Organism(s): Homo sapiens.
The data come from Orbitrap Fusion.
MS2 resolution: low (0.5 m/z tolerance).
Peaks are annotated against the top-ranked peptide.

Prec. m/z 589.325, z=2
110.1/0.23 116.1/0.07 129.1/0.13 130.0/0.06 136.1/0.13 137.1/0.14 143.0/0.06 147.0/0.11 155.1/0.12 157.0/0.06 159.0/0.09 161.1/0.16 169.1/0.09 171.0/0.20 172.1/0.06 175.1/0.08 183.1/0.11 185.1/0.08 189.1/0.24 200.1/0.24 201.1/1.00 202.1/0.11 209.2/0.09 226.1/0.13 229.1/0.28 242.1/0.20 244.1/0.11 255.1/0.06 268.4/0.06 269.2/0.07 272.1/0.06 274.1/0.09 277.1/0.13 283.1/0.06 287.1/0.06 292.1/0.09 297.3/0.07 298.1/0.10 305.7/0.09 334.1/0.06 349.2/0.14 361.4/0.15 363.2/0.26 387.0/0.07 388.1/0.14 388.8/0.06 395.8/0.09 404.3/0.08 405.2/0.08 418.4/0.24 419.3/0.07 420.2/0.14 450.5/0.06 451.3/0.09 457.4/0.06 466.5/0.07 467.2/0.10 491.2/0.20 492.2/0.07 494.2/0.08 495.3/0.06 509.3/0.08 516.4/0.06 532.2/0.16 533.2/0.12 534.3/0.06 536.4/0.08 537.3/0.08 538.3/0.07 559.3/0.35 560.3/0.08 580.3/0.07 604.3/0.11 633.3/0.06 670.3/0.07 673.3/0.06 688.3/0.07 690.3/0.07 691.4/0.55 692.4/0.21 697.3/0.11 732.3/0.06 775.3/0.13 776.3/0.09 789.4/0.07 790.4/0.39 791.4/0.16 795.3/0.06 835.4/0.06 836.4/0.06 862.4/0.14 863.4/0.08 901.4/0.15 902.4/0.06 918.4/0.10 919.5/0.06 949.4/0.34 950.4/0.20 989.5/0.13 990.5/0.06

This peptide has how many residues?
Peptide length = 12 residues.

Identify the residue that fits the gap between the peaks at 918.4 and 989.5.
The gap amounts to 71.1; the matching residue is alanine (A) at residue mass 71.0.

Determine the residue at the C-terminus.
Lysine, symbol K.

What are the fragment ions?
y1+ at 155.1, y2+ at 292.1, y3+ at 349.2, y4+ at 420.2, y5+ at 491.2, y6+ at 604.3, y7+ at 691.4, y8+ at 790.4, y8++ at 395.8, y9+ at 918.4, y10+ at 989.5, b2+ at 189.1, b4+ at 388.1, y1-H2O+ at 137.1, y2-H2O+ at 274.1, y7-H2O+ at 673.3, y9-NH3+ at 901.4, b2-H2O+ at 171.0, b3-H2O+ at 242.1, b7-NH3+ at 670.3, a2+ at 161.1, precursor-H2O++ at 580.3, Imm-H at 110.1, y5+ isotope at 492.2, y7+ isotope at 692.4, y8+ isotope at 791.4, y9-NH3+ isotope at 902.4, y9+ isotope at 919.5, y10+ isotope at 990.5

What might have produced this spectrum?
TSAQVSLAAGHK(+8) - 0.99